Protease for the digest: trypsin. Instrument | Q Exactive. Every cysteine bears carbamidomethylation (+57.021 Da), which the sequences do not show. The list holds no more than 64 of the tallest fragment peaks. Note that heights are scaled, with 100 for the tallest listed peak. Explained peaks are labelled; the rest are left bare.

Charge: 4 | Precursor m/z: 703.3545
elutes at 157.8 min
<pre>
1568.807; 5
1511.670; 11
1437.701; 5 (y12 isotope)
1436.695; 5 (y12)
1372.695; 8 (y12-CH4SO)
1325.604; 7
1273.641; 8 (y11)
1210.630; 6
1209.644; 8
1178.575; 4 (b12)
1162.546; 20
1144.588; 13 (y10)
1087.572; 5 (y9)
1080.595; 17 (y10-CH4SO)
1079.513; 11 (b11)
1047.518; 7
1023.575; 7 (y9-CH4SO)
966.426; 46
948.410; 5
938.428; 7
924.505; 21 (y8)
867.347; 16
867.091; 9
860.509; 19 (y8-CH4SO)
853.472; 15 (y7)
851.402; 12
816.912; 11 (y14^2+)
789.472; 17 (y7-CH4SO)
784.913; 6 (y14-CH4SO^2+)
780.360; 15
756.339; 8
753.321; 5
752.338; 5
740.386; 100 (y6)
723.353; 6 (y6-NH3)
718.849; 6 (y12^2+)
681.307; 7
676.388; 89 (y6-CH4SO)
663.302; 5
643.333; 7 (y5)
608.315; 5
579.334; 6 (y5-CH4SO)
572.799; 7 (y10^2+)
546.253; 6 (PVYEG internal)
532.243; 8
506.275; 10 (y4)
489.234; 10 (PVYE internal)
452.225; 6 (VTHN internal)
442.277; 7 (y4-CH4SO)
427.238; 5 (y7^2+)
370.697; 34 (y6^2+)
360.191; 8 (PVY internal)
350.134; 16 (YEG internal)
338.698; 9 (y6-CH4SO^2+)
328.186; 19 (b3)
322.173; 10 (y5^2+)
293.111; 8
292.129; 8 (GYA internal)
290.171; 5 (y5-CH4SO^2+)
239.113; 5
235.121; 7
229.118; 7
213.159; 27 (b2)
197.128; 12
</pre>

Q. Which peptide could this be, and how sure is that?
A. VLDAGDGVTHNVPVYEGYALPHAIM[+15.9949]R
Assignment confidence: very strong